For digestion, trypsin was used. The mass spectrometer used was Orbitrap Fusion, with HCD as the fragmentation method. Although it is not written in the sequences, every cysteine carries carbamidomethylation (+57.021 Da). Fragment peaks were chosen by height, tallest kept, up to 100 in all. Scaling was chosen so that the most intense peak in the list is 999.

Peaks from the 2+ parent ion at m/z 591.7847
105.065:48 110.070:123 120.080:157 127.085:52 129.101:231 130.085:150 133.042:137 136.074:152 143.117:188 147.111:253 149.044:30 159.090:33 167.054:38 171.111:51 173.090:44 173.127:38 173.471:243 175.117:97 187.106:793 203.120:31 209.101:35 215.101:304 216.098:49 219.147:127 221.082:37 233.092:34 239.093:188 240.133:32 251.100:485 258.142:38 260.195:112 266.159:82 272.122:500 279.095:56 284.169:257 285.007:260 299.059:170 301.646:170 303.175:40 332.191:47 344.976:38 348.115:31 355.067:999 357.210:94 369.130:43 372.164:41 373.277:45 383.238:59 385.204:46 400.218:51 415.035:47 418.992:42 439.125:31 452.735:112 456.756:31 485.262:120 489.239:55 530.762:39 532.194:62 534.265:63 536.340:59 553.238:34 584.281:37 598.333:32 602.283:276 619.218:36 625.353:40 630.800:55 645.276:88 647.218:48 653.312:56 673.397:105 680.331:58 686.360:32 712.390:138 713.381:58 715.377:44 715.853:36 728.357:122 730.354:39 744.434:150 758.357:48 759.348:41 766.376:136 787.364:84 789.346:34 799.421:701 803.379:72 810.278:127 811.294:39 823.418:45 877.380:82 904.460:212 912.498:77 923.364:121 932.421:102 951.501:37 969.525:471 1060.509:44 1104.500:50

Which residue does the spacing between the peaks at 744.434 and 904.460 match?
The gap is 160.026, which matches cysteine (C) with carbamidomethylation, residue mass 160.031.

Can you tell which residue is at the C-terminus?
Lysine, K.

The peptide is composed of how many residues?
The peptide has 9 residues.

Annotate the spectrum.
147.111  y1
260.195  y2
373.277  y3
536.340  y4
673.397  y5
744.434  y6
904.460  y7
452.735  y7++
534.265  y8++
279.095  b2
439.125  b3
647.218  b5
810.278  b6
923.364  b7
129.101  y1-H2O
130.085  y1-NH3
251.100  a2
110.070  imm H
133.042  imm C(cam)
136.074  imm Y

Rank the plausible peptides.
DYCAHYLLK [0.99]
Probable second peptide in the scan: DVGISSELVHK, charge 2, m/z 592.32; its peaks: b2 215.101, b3 272.122, y2 284.169, y3 383.238, b4 385.204, y6 712.390, y7 799.421, y9 969.525